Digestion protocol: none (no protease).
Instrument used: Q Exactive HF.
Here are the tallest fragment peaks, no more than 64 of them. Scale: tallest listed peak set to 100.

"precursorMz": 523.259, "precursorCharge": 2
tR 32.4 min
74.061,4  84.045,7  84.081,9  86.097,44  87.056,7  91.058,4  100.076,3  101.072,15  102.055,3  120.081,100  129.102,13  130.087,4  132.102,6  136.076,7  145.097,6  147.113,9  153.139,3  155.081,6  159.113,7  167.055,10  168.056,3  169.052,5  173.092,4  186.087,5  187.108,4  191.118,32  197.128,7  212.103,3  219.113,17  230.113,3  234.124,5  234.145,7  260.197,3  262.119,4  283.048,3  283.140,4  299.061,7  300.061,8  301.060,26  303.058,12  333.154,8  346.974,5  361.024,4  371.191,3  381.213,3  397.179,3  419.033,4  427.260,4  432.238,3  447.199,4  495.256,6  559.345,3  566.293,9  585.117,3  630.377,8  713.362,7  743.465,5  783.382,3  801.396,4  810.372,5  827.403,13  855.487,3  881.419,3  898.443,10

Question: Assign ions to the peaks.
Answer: immonium K-NH3 = 84.081, immonium N = 87.056, immonium F = 120.081, y1-H2O = 129.102, y1-NH3 = 130.087, y1 = 147.113, internal-AN = 186.087, a2 = 191.118, b2 = 219.113, internal-NF-CO = 234.124, y2 = 234.145, internal-NF = 262.119, b3 = 333.154, y3 = 381.213, internal-NFAN = 447.199, y4 = 495.256, y5 = 566.293, y6 = 713.362, y7-NH3 = 810.372, y7 = 827.403, y8-NH3 = 881.419, y8 = 898.443

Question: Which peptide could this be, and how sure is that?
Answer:
  FANFANFSK (very strong)

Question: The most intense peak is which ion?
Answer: That's immonium F at m/z 120.081, in other words the immonium ion of phenylalanine.

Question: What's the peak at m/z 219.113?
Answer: The ion observed at m/z 219.113 is b2. It represents the first 2 residues (FA), charge 1+.

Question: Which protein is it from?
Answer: Clathrin interactor 1 (CLINT1, Q14677), residues 617 to 625.

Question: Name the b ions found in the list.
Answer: b2 and b3.